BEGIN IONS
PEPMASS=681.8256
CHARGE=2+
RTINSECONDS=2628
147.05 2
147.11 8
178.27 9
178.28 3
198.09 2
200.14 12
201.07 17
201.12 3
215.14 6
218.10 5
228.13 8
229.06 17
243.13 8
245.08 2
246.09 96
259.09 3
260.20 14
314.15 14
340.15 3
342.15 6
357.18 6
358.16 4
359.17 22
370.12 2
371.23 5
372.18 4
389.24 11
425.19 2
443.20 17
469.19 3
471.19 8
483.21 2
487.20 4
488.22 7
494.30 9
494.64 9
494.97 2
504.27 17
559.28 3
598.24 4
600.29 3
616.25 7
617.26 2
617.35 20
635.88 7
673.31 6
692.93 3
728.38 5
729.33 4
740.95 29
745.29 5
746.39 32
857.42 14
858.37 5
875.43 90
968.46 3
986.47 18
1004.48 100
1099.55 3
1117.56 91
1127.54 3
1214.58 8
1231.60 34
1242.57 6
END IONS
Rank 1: MNLEEELDELK [0.99]
PTMs: none; Theoretical neutral mass: 1361.6384 Da; Explained intensity: 80%; Bond coverage: 10 of 10; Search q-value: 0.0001
Matched peaks: 1004.48 = y8, 246.09 = b2, 1117.56 = y9, 875.43 = y7, 1231.60 = y10, 746.39 = y6, 359.17 = b3, 617.35 = y5, 986.47 = y8-H2O, 504.27 = y4, 229.06 = b2-NH3, 857.42 = y7-H2O, 260.20 = y2, 200.14 = NL-CO internal, 389.24 = y3, 228.13 = NL internal, 243.13 = LE internal, 1214.58 = y10-NH3, 471.19 = b4-NH3, 147.11 = y1, 488.22 = b4, 673.31 = precursor-NH3 2+, 215.14 = LE-CO internal, 357.18 = NLE internal, 342.15 = b3-NH3, 218.10 = a2, 371.23 = y3-H2O, 728.38 = y6-H2O, 358.16 = ELD internal, 372.18 = LEE internal, 487.20 = EELD internal, 559.28 = y9 2+, 259.09 = EE internal, 340.15 = ELD-H2O internal, 1099.55 = y9-H2O, 617.26 = b5, 245.08 = DE internal

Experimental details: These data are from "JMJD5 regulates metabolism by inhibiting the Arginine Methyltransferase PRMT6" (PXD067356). Organisms in this study: Homo sapiens and Mus musculus. The sample: genotype: JMJD5 wild type. Proteolysis was carried out with trypsin. Instrument: Orbitrap Fusion Lumos, HCD.